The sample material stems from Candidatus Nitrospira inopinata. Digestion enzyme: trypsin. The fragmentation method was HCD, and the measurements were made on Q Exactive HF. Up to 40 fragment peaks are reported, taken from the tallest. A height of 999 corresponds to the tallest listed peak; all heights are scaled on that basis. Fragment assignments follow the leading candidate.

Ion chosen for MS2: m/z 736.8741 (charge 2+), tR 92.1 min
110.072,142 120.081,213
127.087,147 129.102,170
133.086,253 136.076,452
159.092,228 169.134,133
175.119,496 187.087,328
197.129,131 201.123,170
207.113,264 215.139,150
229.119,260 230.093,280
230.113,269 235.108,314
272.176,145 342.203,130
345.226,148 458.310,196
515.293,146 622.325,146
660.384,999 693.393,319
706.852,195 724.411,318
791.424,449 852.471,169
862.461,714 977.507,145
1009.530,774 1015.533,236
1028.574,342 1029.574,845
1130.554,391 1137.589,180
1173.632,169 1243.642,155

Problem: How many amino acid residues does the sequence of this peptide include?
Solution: Residues: 12.

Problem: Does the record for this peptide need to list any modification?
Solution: The answer is no.

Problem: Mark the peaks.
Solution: Imm-F 120.081 | Imm-Y 136.076 | y1+ 175.119 | a2+ 207.113 | TQ internal 230.113 | b2+ 235.108 | y5+ 660.384 | y6+ 791.424 | y7+ 862.461 | y8+ 1009.530 | y9+ 1137.589

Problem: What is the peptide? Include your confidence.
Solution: YATQFAMPLFQR
Probability correct: 99%
Alternatives: none close

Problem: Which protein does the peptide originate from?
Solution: Putative Outer membrane efflux protein (NITINOP_0491, A0A0S4KT17), residues 369 to 380.

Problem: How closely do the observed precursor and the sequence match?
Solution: Calculated m/z 736.8714 implies an error of +3.7 ppm.